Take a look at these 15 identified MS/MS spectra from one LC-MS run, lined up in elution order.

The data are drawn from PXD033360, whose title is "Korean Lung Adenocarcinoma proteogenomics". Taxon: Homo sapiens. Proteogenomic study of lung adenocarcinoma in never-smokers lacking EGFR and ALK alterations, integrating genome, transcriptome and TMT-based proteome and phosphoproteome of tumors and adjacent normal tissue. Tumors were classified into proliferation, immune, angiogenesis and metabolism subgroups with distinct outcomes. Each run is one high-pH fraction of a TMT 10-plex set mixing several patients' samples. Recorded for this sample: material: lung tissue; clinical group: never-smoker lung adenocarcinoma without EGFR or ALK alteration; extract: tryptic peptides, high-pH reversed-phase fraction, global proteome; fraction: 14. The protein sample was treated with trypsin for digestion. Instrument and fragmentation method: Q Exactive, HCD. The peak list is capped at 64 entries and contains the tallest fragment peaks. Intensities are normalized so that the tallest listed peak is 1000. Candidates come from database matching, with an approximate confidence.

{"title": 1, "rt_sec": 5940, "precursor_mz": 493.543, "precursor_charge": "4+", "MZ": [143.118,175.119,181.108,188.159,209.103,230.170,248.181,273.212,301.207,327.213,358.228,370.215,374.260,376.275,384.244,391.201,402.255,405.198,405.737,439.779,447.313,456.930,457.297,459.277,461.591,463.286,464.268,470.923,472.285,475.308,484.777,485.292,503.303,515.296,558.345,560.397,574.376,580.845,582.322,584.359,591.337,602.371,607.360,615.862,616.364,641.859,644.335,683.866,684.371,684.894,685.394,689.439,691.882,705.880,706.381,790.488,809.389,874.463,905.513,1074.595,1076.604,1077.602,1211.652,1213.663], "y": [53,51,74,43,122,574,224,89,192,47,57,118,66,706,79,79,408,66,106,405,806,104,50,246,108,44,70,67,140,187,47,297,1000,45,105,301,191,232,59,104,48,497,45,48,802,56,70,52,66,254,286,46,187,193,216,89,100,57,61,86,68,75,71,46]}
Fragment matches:
376.275  y1
447.313  y2
560.397  y3
689.439  y4
790.488  y5
905.513  y6
580.845  y8^2
616.364  y9^2
684.894  y10^2
456.930  y10^3
301.207  b1
402.255  b2
503.303  b3
602.371  b4
370.215  b5^2
405.737  b6^2
705.880  b11^2
470.923  b11^3
607.360  y9-H2O^2
384.244  b2-H2O
485.292  b3-H2O
584.359  b4-H2O
582.322  b9-NH3^2
273.212  a1
374.260  a2
475.308  a3
574.376  a4
181.108  HA-CO internal
209.103  HA internal
327.213  AVR internal
230.170  whole tag
685.394  y10^2 13C
706.381  b11^2 13C
Best candidate: [+229.1629]-ATTVHAVRDTELAK[+229.1629] via the M+1 peak
Confidence in the match: very strong, 99%

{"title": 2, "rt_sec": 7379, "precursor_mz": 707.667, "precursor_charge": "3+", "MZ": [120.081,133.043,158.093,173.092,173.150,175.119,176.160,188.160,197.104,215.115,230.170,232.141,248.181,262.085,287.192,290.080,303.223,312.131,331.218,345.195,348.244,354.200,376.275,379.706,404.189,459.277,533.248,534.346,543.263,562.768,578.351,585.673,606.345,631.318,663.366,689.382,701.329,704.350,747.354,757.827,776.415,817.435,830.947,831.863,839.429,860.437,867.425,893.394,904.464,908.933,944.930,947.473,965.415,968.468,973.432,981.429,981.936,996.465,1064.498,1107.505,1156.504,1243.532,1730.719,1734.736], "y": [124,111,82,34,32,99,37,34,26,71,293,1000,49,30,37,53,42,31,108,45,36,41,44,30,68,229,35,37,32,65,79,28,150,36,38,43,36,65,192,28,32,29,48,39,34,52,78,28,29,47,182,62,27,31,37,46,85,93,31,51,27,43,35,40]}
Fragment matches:
175.119  y1
232.141  y2
404.189  y4
562.768  y10^2
757.827  y13^2
331.218  b1
459.277  b2
606.345  b3
867.425  b5
996.465  b6
1156.504  b7
1243.532  b8
944.930  b14^2
158.093  y1-NH3
215.115  y2-NH3
543.263  y5-NH3
747.354  y7-NH3
860.437  y8-NH3
947.473  y9-NH3
1107.505  y10-NH3
689.382  b4-H2O
303.223  a1
578.351  a3
839.429  a5
968.468  a6
701.329  prec-H2O^3
262.085  TC[+57.0215] internal
290.080  C[+57.0215]E internal
120.081  Imm-F
133.043  Imm-C(cam)
230.170  whole tag
Best candidate: [+229.1629]-TQFTC[+57.0215]EC[+57.0215]SIGFRGDGR via the M+1 peak
Confidence in the match: very strong, 99%

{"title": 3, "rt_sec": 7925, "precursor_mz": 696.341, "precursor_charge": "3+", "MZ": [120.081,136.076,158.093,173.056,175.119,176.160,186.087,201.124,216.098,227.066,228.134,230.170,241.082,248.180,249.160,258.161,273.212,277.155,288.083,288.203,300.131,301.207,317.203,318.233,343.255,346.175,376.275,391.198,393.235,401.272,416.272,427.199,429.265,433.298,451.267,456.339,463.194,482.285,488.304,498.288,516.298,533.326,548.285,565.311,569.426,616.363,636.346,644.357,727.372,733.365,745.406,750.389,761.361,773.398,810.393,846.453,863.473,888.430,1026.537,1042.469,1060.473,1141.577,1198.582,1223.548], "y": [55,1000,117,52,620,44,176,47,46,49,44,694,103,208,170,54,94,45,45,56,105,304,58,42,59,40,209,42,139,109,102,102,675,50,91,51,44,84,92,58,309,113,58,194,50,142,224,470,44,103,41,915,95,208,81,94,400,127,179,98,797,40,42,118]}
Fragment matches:
175.119  y1
288.203  y2
451.267  y3
565.311  y4
636.346  y5
750.389  y6
863.473  y7
1026.537  y8
1198.582  y10
301.207  b1
429.265  b2
516.298  b3
644.357  b4
773.398  b5
888.430  b6
1060.473  b8
1223.548  b9
158.093  y1-NH3
548.285  y4-NH3
733.365  y6-NH3
846.453  y7-NH3
498.288  b3-H2O
1042.469  b8-H2O
273.212  a1
401.272  a2
488.304  a3
616.363  a4
745.406  a5
173.056  DG internal
186.087  NA internal
216.098  QS internal
228.134  IN internal
249.160  YI-CO internal
277.155  YI internal
288.083  DGD internal
300.131  NAN internal
391.198  YIN internal
463.194  NANY internal
136.076  Imm-Y
230.170  whole tag
Best candidate: [+229.1629]-AQSQEDGDYINANYIR via the M+1 peak
Confidence in the match: very strong, 99%

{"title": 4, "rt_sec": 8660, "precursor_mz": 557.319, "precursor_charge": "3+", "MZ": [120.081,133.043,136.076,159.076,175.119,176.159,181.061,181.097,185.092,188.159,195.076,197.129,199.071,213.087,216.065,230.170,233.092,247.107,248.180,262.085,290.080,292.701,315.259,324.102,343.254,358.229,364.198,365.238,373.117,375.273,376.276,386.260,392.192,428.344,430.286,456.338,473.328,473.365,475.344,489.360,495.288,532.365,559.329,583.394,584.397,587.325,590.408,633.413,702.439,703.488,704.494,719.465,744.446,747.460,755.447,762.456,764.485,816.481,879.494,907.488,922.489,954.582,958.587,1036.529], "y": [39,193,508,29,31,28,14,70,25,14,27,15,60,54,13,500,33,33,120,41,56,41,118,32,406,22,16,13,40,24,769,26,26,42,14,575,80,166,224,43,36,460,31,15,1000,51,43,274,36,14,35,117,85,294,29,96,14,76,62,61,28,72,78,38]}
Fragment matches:
376.276  y1
475.344  y2
532.365  y3
633.413  y4
762.456  y5
922.489  y6
343.254  b1
456.338  b2
584.397  b3
747.460  b4
907.488  b5
1036.529  b6
744.446  y5-H2O
315.259  a1
428.344  a2
719.465  a4
879.494  a5
159.076  TG internal
262.085  C[+57.0215]E-CO internal
290.080  C[+57.0215]E internal
324.102  YC[+57.0215] internal
133.043  Imm-C(cam)
136.076  Imm-Y
230.170  whole tag
Best candidate: [+229.1629]-LLQYC[+57.0215]ETGVK[+229.1629] via the M+1 peak
Confidence in the match: very strong, 99%

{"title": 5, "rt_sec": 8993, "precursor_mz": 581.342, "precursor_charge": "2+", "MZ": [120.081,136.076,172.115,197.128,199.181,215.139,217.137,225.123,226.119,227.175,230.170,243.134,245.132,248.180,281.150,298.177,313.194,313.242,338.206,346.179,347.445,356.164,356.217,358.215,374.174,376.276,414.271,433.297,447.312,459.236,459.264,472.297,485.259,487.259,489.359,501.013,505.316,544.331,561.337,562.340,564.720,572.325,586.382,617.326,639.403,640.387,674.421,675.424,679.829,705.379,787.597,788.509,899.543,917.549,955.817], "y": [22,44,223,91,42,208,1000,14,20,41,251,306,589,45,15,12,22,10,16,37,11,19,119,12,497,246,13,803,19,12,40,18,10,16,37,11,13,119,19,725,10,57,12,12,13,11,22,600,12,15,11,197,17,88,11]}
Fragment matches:
376.276  y1
433.297  y2
562.340  y3
675.424  y4
788.509  y5
917.549  y6
245.132  b2
374.174  b3
487.259  b4
544.331  y3-H2O
899.543  y6-H2O
356.164  b3-H2O
217.137  a2
346.179  a3
459.264  a4
199.181  IL-CO internal
215.139  LE-CO internal
225.123  LE-H2O internal
227.175  IL internal
243.134  LE internal
338.206  LEI-H2O internal
356.217  LEI internal
485.259  EILE internal
230.170  whole tag
Best candidate: MLEILEGK[+229.1629]
Confidence in the match: very strong, 99%

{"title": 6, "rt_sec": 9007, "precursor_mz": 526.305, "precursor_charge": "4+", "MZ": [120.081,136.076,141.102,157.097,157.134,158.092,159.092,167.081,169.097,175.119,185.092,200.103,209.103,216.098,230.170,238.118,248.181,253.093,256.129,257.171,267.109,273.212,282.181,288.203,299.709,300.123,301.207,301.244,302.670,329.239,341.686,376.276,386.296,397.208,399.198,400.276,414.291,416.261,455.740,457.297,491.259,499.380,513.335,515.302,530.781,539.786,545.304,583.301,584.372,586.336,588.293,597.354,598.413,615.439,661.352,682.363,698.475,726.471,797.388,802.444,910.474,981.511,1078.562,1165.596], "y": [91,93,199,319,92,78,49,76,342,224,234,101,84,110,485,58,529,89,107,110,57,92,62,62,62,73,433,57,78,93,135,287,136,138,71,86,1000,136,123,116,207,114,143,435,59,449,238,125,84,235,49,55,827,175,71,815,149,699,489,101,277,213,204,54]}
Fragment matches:
175.119  y1
288.203  y2
416.261  y3
545.304  y4
682.363  y5
341.686  y5^2
797.388  y6
399.198  y6^2
910.474  y7
455.740  y7^2
981.511  y8
491.259  y8^2
1078.562  y9
539.786  y9^2
1165.596  y10
583.301  y10^2
301.207  b1
414.291  b2
598.413  b4
726.471  b5
158.092  y1-NH3
530.781  y9-H2O^2
273.212  a1
386.296  a2
499.380  a3
698.475  a5
141.102  PA-CO internal
157.097  PS-CO internal
167.081  PS-H2O internal
169.097  PA internal
185.092  PS internal
200.103  AQ internal
238.118  SPA-H2O internal
253.093  DH internal
256.129  SPA internal
267.109  HE internal
282.181  PAI internal
397.208  PAID internal
230.170  whole tag
Best candidate: [+229.1629]-ALIAQLPSPAIDHEQLR via the M+1 peak
Confidence in the match: very strong, 99%

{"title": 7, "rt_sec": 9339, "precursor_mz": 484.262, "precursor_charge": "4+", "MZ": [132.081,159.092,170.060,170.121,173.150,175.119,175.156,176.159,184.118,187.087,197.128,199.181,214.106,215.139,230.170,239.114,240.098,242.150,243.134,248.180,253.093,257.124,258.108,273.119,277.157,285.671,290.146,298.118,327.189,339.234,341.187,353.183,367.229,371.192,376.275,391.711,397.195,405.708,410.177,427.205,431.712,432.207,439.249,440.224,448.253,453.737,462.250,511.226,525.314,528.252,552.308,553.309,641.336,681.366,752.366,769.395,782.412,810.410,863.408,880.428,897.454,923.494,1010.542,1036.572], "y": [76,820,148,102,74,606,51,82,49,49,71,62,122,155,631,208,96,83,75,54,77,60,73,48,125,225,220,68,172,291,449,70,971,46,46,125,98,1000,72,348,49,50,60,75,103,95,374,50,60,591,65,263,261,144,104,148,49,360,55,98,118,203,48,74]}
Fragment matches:
175.119  y1
290.146  y2
427.205  y3
214.106  y3^2
528.252  y4
641.336  y5
769.395  y6
897.454  y7
1010.542  y8
367.229  b1
184.118  b1^2
553.309  b2
277.157  b2^2
681.366  b3
341.187  b3^2
810.410  b4
405.708  b4^2
923.494  b5
462.250  b5^2
1036.572  b6
273.119  y2-NH3
410.177  y3-NH3
511.226  y4-NH3
752.366  y6-NH3
880.428  y7-NH3
440.224  y7-H2O^2
397.195  b4-NH3^2
453.737  b5-NH3^2
339.234  a1
525.314  a2
782.412  a4
197.128  LT-H2O internal
215.139  LT internal
239.114  TH internal
240.098  QE-H2O internal
242.150  IQ internal
243.134  EL internal
253.093  HD internal
257.124  QQ internal
258.108  QE internal
353.183  QEL-H2O internal
371.192  QEL internal
159.092  Imm-W
230.170  whole tag
Best candidate: [+229.1629]-HWQELIQQLTHDR via the M+1 peak
Confidence in the match: very strong, 99%

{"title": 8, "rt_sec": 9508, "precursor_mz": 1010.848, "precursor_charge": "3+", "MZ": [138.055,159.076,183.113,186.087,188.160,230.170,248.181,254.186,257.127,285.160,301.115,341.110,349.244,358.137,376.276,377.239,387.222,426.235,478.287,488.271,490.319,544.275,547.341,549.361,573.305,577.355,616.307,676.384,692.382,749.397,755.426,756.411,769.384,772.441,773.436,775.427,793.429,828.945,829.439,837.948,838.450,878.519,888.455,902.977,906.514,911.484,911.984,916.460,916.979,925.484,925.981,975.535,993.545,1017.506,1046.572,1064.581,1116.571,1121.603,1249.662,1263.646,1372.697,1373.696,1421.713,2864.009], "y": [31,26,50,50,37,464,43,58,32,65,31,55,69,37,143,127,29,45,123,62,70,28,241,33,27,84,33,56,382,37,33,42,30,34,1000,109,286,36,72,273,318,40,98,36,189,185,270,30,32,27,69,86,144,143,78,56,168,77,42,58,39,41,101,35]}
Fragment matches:
376.276  y1
490.319  y2
547.341  y3
676.384  y4
773.436  y5
387.222  y5^2
888.455  y6
1017.506  y7
1116.571  y8
1263.646  y9
377.239  b1
478.287  b2
577.355  b3
692.382  b4
793.429  b5
906.514  b6
993.545  b7
1064.581  b8
1121.603  b9
1249.662  b10
1421.713  b12
755.426  y5-H2O
756.411  y5-NH3
975.535  b7-H2O
1046.572  b8-H2O
349.244  a1
549.361  a3
878.519  a6
159.076  SA internal
186.087  GQ internal
301.115  QGD internal
358.137  GQGD internal
230.170  whole tag
Best candidate: [+229.1629]-FTVDTISAGQGDVM[+15.9949]VFVEDPEGNK[+229.1629] via the M+1 peak
Confidence in the match: very strong, 99%

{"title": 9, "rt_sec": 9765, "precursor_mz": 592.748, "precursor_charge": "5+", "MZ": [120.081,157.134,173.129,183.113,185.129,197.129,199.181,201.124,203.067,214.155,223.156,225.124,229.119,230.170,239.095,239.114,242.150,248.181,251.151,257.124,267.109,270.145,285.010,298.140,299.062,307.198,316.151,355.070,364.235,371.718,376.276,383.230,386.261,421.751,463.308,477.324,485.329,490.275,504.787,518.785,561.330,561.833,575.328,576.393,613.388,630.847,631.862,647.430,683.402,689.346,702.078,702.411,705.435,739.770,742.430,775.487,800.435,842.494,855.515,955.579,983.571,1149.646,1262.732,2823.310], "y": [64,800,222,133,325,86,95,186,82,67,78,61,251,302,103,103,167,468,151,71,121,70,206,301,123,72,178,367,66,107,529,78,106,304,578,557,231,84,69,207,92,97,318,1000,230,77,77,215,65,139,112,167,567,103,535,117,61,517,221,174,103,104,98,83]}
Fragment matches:
376.276  y1
477.324  y2
576.393  y3
705.435  y4
842.494  y5
421.751  y5^2
955.579  y6
1149.646  y19-H2O^2
298.140  LDS-H2O internal
316.151  LDS internal
364.235  HLI internal
230.170  whole tag
Best candidate: [+229.1629]-ALLDSLQLGPDSLTVHLIHEVTK[+229.1629] via the M+2 peak
Confidence in the match: strong, 90%

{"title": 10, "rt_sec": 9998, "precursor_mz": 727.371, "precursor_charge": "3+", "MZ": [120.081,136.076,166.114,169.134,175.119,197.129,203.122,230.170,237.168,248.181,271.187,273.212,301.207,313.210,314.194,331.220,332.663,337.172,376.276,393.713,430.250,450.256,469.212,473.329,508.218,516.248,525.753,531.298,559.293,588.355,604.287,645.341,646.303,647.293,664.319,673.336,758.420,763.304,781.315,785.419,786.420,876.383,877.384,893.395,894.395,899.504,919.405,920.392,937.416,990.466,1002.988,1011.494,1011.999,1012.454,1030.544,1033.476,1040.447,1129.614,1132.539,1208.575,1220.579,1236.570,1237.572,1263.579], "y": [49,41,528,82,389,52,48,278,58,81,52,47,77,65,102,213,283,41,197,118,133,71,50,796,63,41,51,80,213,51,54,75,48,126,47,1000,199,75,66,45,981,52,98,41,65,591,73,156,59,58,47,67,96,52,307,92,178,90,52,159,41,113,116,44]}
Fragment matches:
175.119  y1
331.220  y2
166.114  y2^2
664.319  y5
332.663  y5^2
937.416  y8
469.212  y8^2
525.753  y9^2
301.207  b1
430.250  b2
559.293  b3
673.336  b4
786.420  b5
899.504  b6
1030.544  b7
1129.614  b8
313.210  y2-H2O
314.194  y2-NH3
516.248  y4-NH3
646.303  y5-H2O
647.293  y5-NH3
919.405  y8-H2O
920.392  y8-NH3
1033.476  y9-NH3
1132.539  y10-NH3
1263.579  y11-NH3
273.212  a1
531.298  a3
645.341  a4
758.420  a5
230.170  whole tag
Best candidate: [+229.1629]-AEENLLMVLGTDMSDRR via the M+1 peak
Confidence in the match: very strong, 99%

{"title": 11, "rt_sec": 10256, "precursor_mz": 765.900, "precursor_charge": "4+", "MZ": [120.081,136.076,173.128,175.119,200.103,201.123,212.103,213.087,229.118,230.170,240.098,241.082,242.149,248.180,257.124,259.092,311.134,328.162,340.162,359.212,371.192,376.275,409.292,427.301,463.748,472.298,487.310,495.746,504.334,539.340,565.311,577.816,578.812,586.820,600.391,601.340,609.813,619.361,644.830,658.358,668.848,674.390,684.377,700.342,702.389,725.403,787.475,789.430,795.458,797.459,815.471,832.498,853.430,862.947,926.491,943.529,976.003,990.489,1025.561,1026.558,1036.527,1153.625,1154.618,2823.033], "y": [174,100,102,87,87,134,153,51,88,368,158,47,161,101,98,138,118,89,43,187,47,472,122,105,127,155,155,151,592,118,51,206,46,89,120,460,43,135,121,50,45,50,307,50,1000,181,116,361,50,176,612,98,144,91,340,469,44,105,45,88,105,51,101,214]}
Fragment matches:
376.275  y1
504.334  y3
619.361  y4
853.430  y6
990.489  y7
495.746  y7^2
644.830  y10^2
359.212  b1
472.298  b2
601.340  b3
702.389  b4
815.471  b5
943.529  b6
487.310  y3-NH3
789.430  y6-CH4SO
926.491  y7-CH4SO
463.748  y7-CH4SO^2
1025.561  y8-CH4SO
700.342  y11-NH3^2
684.377  b4-H2O
797.459  b5-H2O
1154.618  b8-H2O
674.390  a4
787.475  a5
173.128  TV-CO internal
200.103  QA internal
201.123  TV internal
229.118  VE internal
241.082  EE-H2O internal
242.149  LQ internal
257.124  QQ internal
259.092  EE internal
328.162  QAQ internal
371.192  ELQ internal
230.170  whole tag
1026.558  y8-CH4SO 13C
Best candidate: [+229.1629]-ELETLQQTVEELQAQVHSM[+15.9949]DGAK[+229.1629] via the M+2 peak
Confidence in the match: strong, 95%

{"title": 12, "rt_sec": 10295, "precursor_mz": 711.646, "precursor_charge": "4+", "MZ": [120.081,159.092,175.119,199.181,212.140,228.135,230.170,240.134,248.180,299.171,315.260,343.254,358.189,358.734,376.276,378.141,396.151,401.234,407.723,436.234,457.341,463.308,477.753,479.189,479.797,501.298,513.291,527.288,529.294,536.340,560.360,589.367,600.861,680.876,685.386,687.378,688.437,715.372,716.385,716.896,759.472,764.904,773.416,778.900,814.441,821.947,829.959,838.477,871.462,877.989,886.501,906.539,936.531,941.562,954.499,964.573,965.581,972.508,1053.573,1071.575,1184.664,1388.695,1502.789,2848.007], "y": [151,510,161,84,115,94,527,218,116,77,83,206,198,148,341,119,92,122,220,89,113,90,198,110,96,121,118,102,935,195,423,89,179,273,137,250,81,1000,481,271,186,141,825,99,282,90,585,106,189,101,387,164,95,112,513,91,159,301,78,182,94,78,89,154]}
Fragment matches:
376.276  y1
463.308  y2
560.360  y3
358.734  y4^2
479.797  y6^2
536.340  y7^2
600.861  y8^2
680.876  y9^2
773.416  y11^2
829.959  y12^2
886.501  y13^2
401.234  b2
529.294  b3
715.372  b4
814.441  b5
871.462  b6
972.508  b7
1071.575  b8
1184.664  b9
941.562  y6-NH3
764.904  y11-NH3^2
877.989  y13-NH3^2
954.499  b7-H2O
1053.573  b8-H2O
501.298  a3
687.378  a4
228.135  LN internal
299.171  LNA internal
159.092  Imm-W
230.170  whole tag
Best candidate: [+229.1629]-NGQWVGTVLLNAC[+57.0215]EIIERPSK[+229.1629] via the M+1 peak
Confidence in the match: very strong, 99%

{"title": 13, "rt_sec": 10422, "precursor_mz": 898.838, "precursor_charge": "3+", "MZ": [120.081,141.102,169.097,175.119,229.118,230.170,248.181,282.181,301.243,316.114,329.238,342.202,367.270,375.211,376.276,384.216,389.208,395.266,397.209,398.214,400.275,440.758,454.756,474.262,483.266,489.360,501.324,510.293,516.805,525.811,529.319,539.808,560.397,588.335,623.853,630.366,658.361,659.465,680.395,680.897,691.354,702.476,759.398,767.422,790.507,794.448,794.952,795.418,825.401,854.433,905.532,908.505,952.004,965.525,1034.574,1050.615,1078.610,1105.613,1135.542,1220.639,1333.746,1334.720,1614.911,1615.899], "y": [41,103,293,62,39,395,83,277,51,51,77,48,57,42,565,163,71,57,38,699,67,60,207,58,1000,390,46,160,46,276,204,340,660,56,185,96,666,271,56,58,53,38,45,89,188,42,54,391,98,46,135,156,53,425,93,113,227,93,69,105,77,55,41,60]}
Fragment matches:
376.276  y1
489.360  y2
560.397  y3
659.465  y4
790.507  y5
905.532  y6
1034.574  y7
1105.613  y8
1220.639  y9
1614.911  y13
329.238  b1
400.275  b2
529.319  b3
658.361  b4
795.418  b5
398.214  b5^2
908.505  b6
454.756  b6^2
965.525  b7
483.266  b7^2
1078.610  b8
539.808  b8^2
588.335  b9^2
623.853  b10^2
680.395  b11^2
794.448  b13^2
952.004  b16^2
389.208  b5-H2O^2
474.262  b7-H2O^2
301.243  a1
501.324  a3
630.366  a4
767.422  a5
1050.615  a8
141.102  PA-CO internal
169.097  PA internal
229.118  LD internal
282.181  IPA internal
316.114  DAE internal
342.202  LLD internal
395.266  IPAL internal
510.293  PALLD internal
230.170  whole tag
680.897  b11^2 13C
794.952  b13^2 13C
Best candidate: [+229.1629]-VAEEHLGIPALLDAEDMVALK[+229.1629] via the M+2 peak
Confidence in the match: very strong, 99%

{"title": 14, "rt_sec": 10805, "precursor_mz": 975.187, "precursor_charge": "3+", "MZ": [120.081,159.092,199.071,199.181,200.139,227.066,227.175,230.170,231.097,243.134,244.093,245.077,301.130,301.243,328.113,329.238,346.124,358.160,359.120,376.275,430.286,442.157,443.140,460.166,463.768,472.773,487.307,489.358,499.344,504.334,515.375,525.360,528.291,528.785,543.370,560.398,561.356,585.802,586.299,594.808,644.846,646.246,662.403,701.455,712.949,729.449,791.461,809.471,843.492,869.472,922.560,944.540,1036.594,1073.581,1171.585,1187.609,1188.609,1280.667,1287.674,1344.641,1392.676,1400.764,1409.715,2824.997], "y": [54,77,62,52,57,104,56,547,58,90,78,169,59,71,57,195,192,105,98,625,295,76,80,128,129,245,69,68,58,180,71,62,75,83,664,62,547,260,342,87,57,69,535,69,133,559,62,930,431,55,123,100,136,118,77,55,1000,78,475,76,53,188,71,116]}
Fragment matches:
376.275  y1
504.334  y2
561.356  y3
662.403  y4
809.471  y5
922.560  y6
1036.594  y7
1280.667  y9
1409.715  y10
329.238  b1
430.286  b2
543.370  b3
729.449  b4
843.492  b5
944.540  b6
1073.581  b7
1188.609  b8
1287.674  b9
1400.764  b10
487.307  y2-NH3
791.461  y5-H2O
1392.676  y10-NH3
525.360  b3-H2O
1171.585  b8-NH3
301.243  a1
515.375  a3
701.455  a4
199.181  IL-CO internal
227.066  ED-H2O internal
227.175  IL internal
231.097  TE internal
243.134  LE internal
244.093  EN internal
245.077  ED internal
301.130  WN internal
328.113  TED-H2O internal
346.124  TED internal
358.160  LED internal
359.120  DEN internal
460.166  NTED internal
120.081  Imm-F
159.092  Imm-W
230.170  whole tag
Best candidate: [+229.1629]-VTIWNTEDVILEDENIFTGQK[+229.1629] via the M+1 peak
Confidence in the match: very strong, 99%

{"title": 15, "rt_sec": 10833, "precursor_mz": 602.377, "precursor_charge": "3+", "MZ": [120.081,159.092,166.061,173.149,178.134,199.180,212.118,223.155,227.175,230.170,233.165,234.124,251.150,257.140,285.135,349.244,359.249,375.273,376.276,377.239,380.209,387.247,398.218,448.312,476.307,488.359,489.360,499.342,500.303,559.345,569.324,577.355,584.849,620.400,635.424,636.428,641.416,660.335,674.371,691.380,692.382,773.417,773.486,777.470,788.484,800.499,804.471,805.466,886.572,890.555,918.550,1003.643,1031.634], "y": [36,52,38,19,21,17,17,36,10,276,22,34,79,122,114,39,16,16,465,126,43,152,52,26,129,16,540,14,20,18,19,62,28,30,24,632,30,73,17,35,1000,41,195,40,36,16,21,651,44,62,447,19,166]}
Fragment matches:
376.276  y1
489.360  y2
636.428  y3
773.486  y4
387.247  y4^2
886.572  y5
377.239  b1
476.307  b2
577.355  b3
692.382  b4
805.466  b5
918.550  b6
1031.634  b7
584.849  b8^2
359.249  y1-NH3
559.345  b3-H2O
674.371  b4-H2O
349.244  a1
448.312  a2
777.470  a5
890.555  a6
1003.643  a7
199.180  LL-CO internal
223.155  LH-CO internal
227.175  LL internal
251.150  LH internal
257.140  HF-CO internal
285.135  HF internal
398.218  LHF internal
120.081  Imm-F
230.170  whole tag
Best candidate: [+229.1629]-FVTDLLLHFIK[+229.1629] via the M+1 peak
Confidence in the match: very strong, 99%